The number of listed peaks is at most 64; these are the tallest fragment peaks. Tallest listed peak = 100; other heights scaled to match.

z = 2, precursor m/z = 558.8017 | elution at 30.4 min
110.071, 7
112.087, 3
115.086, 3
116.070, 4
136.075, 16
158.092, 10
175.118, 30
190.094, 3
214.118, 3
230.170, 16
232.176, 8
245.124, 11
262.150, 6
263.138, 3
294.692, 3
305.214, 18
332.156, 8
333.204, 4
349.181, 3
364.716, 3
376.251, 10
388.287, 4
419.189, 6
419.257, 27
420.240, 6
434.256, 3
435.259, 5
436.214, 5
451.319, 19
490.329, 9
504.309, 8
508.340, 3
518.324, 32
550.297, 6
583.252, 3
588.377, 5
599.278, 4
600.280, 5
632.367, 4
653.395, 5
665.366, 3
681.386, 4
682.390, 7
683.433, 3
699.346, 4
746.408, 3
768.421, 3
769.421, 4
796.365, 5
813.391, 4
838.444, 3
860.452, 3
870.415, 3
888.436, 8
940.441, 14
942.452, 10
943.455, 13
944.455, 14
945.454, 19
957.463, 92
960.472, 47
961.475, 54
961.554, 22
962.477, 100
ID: (+304.21)-NVYSSSR (prob. 0.99)
Mods: a TMTpro tag on the N-terminus
Formula: C41[13C]7H78N12[15N]2O16
Theoretical neutral mass: 1115.5896 Da
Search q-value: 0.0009
Peaks accounted for: y1 = 175.118 | y2 = 262.150 | y3 = 349.181 | y4 = 436.214 | y5 = 599.278 | b1 = 419.257 | b2 = 518.324 | b3 = 681.386 | b4 = 768.421 | y1-NH3 = 158.092 | y2-NH3 = 245.124 | y3-NH3 = 332.156 | y4-NH3 = 419.189 | a2 = 490.329 | a3 = 653.395 | imm. R-NH3 = 112.087 | imm. Y = 136.075 | whole tag = 305.214

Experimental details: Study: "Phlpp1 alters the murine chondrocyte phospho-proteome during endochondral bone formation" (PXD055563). Taxonomy: Mus musculus. Conditions of this sample: material: chondrocytes; extract: total protein (unenriched); fraction: 12. Digestion was done with trypsin. Recorded on Orbitrap Fusion Lumos.